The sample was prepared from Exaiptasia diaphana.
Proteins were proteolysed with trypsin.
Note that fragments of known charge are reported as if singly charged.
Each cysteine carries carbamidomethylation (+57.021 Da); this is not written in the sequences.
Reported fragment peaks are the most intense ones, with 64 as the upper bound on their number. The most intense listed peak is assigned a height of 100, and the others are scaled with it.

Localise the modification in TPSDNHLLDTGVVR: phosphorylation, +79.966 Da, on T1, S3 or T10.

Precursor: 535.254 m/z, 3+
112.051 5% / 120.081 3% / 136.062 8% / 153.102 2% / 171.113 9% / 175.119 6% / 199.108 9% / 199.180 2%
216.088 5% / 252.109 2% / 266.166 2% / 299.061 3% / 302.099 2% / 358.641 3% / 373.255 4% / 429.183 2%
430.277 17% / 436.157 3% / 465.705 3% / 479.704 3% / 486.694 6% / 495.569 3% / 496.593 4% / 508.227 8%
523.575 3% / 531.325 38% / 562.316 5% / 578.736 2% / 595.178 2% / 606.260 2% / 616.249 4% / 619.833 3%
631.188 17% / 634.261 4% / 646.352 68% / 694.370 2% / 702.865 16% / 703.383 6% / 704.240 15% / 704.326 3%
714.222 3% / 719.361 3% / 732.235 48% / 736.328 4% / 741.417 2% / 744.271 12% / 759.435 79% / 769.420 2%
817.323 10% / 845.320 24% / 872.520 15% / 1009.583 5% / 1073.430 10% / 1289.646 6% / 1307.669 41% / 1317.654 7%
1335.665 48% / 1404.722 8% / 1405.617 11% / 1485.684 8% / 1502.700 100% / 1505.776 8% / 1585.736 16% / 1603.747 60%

What is seen for b2 at 199.108 and y13 at 1502.700 fits S3 and does not fit T1. The signal assigned to y6 at 646.352, b6 at 732.235 and y7 at 759.435 is compatible with S3 and not with T10. site: S3 | peptide: TPS(ph)DNHLLDTGVVR.

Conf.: 0.99
Peak identities:
  1502.700 y13
  759.435 y7
  646.352 y6
  1603.747 prec
  732.235 b6
  1307.669 y12-H3PO4
  531.325 y5
  845.320 b7
  430.277 y4
  631.188 internal PS(ph)DNH
  702.865 y13-H3PO4^2
  704.240 a6
  872.520 y8
  744.271 internal PS(ph)DNHL
  817.323 a7
  1073.430 b9
  199.108 b2
  171.113 a2
  1485.684 y13-NH3
  1404.722 y13-H3PO4
  175.119 y1
  562.316 y10^2
  1009.583 y9
  634.261 b6-H3PO4
  616.249 b11^2
  373.255 y3
  619.833 y11^2
  479.704 b8^2
  714.222 b6-H2O
  252.109 internal NH
  595.178 b5
  578.736 b10-H2O^2
  266.166 y5^2